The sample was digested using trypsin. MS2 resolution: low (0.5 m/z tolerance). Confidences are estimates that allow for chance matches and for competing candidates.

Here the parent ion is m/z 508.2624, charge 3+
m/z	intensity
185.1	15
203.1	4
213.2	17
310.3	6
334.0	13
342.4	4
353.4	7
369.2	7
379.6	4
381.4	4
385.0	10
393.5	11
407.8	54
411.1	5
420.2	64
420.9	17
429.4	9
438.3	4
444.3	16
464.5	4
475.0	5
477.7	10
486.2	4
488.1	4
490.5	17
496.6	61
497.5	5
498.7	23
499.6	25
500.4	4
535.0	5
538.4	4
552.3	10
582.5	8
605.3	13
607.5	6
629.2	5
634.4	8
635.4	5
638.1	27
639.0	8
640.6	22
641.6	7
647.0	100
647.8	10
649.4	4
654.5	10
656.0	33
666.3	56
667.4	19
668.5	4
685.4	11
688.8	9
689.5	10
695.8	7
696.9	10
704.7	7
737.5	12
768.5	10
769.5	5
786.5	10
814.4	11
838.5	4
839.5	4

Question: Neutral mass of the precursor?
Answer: Neutral mass: 1521.765 Da; formula: (m/z − 1.00728) × 3.

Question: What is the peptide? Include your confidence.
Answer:
- LVELTETANNQYK [0.99]

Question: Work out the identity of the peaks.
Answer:
- 310.3: y2 +YK
- 438.3: y3 +Q
- 552.3: y4 +N
- 666.3: y5 +N
- 737.5: y6 +A
- 369.2: y6^2+
- 838.5: y7 +T
- 656.0: y11^2+
- 213.2: b2 +LV
- 685.4: b6
- 786.5: b7 +T
- 429.4: b8^2+ +A
- 486.2: b9^2+ +N
- 607.5: b11^2+ +NQ
- 688.8: b12^2+ +Y
- 647.0: y11-H2O^2+
- 538.4: b5-H2O
- 385.0: b7-H2O^2+
- 185.1: a2
- 667.4: y5 isotope

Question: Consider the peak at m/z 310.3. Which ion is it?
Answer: At m/z 310.3: y2, corresponding to the last 2 residues (YK), charge 1+.

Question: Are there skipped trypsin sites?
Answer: Count: 0.

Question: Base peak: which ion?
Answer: The annotation at m/z 647.0 is y11-H2O^2+, which stands for the last 11 residues (ELTETANNQYK), charge 2+ after loss of water.